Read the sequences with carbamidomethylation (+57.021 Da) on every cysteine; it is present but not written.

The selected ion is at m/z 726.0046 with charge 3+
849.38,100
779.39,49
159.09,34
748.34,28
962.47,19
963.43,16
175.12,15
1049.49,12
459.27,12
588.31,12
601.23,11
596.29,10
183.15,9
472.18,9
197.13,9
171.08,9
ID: EDSWTPPISNSLTCEQGVR [0.90]
Modified residues: only the fixed ones
Chemical formula: C91H142N26O34S
Precursor mass error: +0.8 ppm
Intensity explained: 82%
Bonds covered: 8 of 18
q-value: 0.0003
Order taken from the database: E1-T5, P6-N10, Q16-V18
Peaks accounted for:
* 159.09 = Imm-W
* 175.12 = y1
* 459.27 = y4
* 588.31 = y5
* 601.23 = b5-H2O
* 748.34 = y6
* 779.39 = y14(2+)
* 849.38 = y7
* 962.47 = y8
* 1049.49 = y9

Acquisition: Digestion was done with trypsin. Source instrument: Q Exactive Plus.